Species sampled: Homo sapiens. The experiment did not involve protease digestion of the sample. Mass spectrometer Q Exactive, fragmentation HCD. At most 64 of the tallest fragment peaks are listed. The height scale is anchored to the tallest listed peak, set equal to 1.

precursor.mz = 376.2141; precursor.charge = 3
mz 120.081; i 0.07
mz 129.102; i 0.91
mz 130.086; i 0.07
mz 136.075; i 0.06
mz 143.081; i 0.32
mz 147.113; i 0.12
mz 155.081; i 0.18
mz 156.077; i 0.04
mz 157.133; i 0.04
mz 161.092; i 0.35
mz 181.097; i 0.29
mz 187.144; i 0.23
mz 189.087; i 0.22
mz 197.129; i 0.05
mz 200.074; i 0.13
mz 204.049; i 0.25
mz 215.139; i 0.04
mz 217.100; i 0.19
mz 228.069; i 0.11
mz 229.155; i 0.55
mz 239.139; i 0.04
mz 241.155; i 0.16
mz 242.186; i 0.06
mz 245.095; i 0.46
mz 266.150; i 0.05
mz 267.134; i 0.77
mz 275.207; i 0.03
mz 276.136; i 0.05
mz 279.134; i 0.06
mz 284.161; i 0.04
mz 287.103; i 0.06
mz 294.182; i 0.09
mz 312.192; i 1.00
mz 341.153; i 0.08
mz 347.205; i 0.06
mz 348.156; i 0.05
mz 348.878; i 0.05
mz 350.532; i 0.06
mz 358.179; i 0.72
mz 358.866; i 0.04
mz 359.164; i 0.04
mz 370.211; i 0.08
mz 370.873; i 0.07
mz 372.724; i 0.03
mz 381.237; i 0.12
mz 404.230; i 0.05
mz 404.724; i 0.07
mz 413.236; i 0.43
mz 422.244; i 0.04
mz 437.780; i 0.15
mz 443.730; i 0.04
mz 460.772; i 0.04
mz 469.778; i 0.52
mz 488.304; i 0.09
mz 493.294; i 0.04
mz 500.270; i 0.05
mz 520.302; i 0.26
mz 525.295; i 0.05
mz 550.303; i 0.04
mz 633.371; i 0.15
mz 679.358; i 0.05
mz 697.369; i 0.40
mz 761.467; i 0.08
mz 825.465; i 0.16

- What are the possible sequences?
  STIKFQM(+15.99)KK - very strong

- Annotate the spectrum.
  120.081 (Imm-F); 129.102 (y1-H2O); 130.086 (y1-NH3); 147.113 (y1); 161.092 (a2); 189.087 (b2); 275.207 (y2); 284.161 (b3-H2O); 347.205 (y8(3+)); 370.211 (prec-H2O(3+)); 381.237 (y6-CH4SO(2+)); 404.230 (y3-H2O); 404.724 (y6-NH3(2+)); 413.236 (y6(2+)); 422.244 (y3); 437.780 (y7-CH4SO(2+)); 469.778 (y7(2+)); 488.304 (y8-CH4SO(2+)); 520.302 (y8(2+)); 550.303 (y4); 633.371 (y5-CH4SO); 697.369 (y5); 761.467 (y6-CH4SO); 825.465 (y6)